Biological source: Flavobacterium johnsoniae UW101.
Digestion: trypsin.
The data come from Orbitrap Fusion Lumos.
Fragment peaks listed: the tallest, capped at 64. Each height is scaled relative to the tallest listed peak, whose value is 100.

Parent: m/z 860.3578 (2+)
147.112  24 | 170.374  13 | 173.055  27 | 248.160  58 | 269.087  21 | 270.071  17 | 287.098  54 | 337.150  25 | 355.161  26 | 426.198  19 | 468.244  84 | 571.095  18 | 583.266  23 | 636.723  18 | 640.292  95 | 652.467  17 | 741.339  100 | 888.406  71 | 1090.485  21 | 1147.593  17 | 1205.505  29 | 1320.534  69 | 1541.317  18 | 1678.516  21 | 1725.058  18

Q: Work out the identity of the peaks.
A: {"147.112": "y(1)", "173.055": "b(2)", "248.160": "y(2)", "269.087": "b(3)-H2O", "270.071": "b(3)-NH3", "287.098": "b(3)", "468.244": "y(4)", "583.266": "y(5)", "640.292": "y(6)", "741.339": "y(7)", "888.406": "y(8)", "1090.485": "y(9)", "1205.505": "y(10)", "1320.534": "y(11)"}

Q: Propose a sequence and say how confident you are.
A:
#1 GDNIDDW[Oxidation]FTGDGYTK - good